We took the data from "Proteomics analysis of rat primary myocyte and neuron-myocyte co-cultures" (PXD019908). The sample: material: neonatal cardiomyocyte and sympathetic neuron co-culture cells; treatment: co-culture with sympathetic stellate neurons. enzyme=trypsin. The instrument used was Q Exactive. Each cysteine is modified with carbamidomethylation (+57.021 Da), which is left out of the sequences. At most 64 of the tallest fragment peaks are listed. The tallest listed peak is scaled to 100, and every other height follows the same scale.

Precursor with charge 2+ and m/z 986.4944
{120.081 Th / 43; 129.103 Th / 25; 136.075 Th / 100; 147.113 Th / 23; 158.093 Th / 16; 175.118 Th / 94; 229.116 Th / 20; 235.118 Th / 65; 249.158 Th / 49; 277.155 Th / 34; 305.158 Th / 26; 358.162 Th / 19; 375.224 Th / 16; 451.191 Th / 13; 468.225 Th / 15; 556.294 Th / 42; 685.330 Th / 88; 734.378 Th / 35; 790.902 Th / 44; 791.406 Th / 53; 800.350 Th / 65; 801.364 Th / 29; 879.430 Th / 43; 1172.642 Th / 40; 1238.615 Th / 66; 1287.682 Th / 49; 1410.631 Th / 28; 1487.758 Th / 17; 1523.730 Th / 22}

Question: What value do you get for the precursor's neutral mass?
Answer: Neutral mass: 1970.974 Da; formula: (m/z − 1.00728) × 2.

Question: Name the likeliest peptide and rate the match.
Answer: YLDSVRPLLDDEAYFR
Assignment confidence: 99%

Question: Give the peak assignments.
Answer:
y(1) 175.118
y(4) 556.294
y(5) 685.330
y(6) 800.350
y(10) 1238.615
y(13) 2+ 790.902
b(2) 277.155
b(6) 734.378
b(10) 1172.642
b(11) 1287.682
b(13) 1487.758
y(1)-NH3 158.093
y(2)-NH3 305.158
y(3)-NH3 468.225
a(2) 249.158
int(LD) 229.116
imm. F 120.081
imm. Y 136.075
y(13) 2+ M+1 791.406
Apparently also in the isolation window: TDPHLCDFLESHFLDK/2 at m/z 987.46, with y(1) 147.113, y(3) 375.224, b(4) 451.191, y(11) 1410.631, y(12) 1523.730